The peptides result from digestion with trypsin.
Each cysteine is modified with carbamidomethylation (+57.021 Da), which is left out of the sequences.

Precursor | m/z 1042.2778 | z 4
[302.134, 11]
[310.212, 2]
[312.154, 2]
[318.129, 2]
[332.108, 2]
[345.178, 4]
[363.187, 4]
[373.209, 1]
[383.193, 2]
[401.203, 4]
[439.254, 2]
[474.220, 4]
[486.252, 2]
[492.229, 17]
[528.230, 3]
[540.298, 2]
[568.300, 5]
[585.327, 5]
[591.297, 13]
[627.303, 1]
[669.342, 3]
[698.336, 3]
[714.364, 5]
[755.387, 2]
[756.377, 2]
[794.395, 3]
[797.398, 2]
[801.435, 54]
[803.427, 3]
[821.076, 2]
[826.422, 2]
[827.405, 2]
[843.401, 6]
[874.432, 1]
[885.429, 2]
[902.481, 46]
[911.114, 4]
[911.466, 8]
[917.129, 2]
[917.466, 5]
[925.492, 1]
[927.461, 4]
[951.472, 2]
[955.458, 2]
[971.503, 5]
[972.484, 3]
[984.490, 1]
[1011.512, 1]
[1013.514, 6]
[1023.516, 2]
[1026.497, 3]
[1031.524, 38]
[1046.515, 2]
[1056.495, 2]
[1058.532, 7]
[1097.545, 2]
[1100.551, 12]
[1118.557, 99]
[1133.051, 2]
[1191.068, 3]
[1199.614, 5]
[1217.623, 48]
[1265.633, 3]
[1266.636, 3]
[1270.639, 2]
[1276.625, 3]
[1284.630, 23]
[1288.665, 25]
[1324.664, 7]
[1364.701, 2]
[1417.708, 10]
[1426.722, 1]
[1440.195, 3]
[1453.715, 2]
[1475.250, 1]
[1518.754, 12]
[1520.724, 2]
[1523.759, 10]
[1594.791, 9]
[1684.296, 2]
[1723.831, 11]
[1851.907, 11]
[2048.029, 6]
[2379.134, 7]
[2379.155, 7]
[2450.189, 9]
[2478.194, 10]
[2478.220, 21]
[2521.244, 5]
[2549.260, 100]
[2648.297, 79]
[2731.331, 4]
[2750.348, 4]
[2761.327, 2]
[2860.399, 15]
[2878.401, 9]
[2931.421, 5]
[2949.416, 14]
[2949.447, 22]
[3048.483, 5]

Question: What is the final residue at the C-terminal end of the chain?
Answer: It is lysine (K).

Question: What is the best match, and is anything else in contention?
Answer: {"KVEEVEEKSPEPAAAEKPVSEDVAVTEAVSETPIVEESK": 0.99}

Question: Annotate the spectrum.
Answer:
b_24	2549.260
y_10	1118.557
b_25	2648.297
y_7	801.435
y_11	1217.623
y_8	902.481
y_9	1031.524
y_12	1288.665
b_11	1284.630
b_28	2949.447
b_23	2478.220
y_4	492.229
b_27-18	2860.399
y_5	591.297
y_10-18	1100.551
y_14	1518.754
internal TEA	302.134
b_16	1723.831
b_14	1523.759
y_13	1417.708
b_27	2878.401
b_15	1594.791
b_25^2+	1324.664
b_22	2379.155
b_9	1058.532
y_9-18	1013.514
b_7	843.401
b_19	2048.029
y_11-18	1199.614
b_5	585.327
b_17-18^2+	917.466
b_8	971.503
b_5-17	568.300
b_6	714.364
b_28-18	2931.421
y_3	363.187
internal AVTE	401.203
y_3-18	345.178
b_26-18	2731.331
y_4-18	474.220
internal PVSED	528.230
b_21^3+	755.387
b_4	486.252
internal PIV	310.212
y_36^3+	1270.639
internal PIVE	439.254
internal SED	332.108
internal SET	318.129
b_26^3+	917.129